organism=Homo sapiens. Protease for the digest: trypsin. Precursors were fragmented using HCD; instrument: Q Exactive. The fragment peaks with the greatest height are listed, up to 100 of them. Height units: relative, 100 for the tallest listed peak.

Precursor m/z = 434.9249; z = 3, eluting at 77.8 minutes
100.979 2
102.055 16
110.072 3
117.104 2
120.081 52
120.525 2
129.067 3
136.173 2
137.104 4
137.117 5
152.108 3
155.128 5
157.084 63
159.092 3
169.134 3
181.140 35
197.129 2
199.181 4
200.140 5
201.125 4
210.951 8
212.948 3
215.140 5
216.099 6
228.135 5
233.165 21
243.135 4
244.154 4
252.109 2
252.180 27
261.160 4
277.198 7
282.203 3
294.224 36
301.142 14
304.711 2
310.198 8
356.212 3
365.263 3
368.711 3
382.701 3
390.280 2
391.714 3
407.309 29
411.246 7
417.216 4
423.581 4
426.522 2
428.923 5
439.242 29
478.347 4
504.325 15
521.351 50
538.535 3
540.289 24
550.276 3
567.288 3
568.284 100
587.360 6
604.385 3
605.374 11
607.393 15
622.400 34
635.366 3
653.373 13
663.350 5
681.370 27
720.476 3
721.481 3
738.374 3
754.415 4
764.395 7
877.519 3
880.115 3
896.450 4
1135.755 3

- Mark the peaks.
  181.140 [y1 +R(+6)], 294.224 [y2 +I], 407.309 [y3 +L], 521.351 [y4 +N], 622.400 [y5 +T], 310.198 [b2 +R(+6)F], 439.242 [b3 +E], 568.284 [b4 +E], 681.370 [b5 +L], 391.714 [b6^2 +T], 277.198 [y2-17], 390.280 [y3-17], 504.325 [y4-17], 604.385 [y5-18], 605.374 [y5-17], 550.276 [b4-18], 282.203 [a2], 411.246 [a3], 540.289 [a4], 653.373 [a5], 428.923 [prec-18^3], 197.129 [LT-18 internal], 200.140 [NL-28 internal], 215.140 [LT internal], 216.099 [TN internal], 228.135 [NL internal], 243.135 [EL internal], 102.055 [Imm-E], 120.081 [Imm-F]

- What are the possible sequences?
  1) R(+6)FEELTNLIR(+6) - 99%